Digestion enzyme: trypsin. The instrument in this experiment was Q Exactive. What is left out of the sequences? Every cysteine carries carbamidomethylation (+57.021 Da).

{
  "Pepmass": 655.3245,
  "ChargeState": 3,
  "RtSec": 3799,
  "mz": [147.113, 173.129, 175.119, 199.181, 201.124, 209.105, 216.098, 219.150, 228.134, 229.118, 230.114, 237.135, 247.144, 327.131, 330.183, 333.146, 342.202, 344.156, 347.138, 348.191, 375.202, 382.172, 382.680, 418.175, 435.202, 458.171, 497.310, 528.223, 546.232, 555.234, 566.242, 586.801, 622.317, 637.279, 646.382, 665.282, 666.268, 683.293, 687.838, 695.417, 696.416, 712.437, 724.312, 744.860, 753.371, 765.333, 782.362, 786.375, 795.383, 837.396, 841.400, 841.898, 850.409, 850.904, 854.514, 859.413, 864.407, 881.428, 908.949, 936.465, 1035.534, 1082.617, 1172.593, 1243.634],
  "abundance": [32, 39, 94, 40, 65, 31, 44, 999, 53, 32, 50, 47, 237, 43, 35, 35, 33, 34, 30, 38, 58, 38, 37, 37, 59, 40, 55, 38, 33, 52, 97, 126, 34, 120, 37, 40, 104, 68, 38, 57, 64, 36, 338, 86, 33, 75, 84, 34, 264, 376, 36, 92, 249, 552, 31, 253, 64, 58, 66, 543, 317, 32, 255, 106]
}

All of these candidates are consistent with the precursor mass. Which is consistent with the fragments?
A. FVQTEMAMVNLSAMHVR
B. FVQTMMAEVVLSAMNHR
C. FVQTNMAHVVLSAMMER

C, i.e. FVQTNMAHVVLSAMMER. Matched ions (b and y): 7 for A, 7 for B and 19 for C.

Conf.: 99%
Fragment annotation: 175.119 [y1]; 435.202 [y3]; 566.242 [y4]; 637.279 [y5]; 724.312 [y6]; 837.396 [y7]; 936.465 [y8]; 1035.534 [y9]; 1172.593 [y10]; 586.801 [y10^2]; 1243.634 [y11]; 622.317 [y11^2]; 687.838 [y12^2]; 744.860 [y13^2]; 795.383 [y14^2]; 859.413 [y15^2]; 908.949 [y16^2]; 247.144 [b2]; 375.202 [b3]; 418.175 [y3-17]; 786.375 [y14-18^2]; 850.409 [y15-18^2]; 850.904 [y15-17^2]; 219.150 [a2]; 173.129 [internal LS-28]; 201.124 [internal LS]; 209.105 [internal AH]; 216.098 [internal TN]; 228.134 [internal VQ]; 230.114 [internal QT]; 237.135 [internal HV]; 344.156 [internal QTN]; 347.138 [internal TNM]
Probable co-eluting peptide: LLDLAAPDIIVR, 2+, precursor 654.90. Ions: 342.202 [b3]; 712.437 [y6]; 854.514 [y8]; 1082.617 [y10]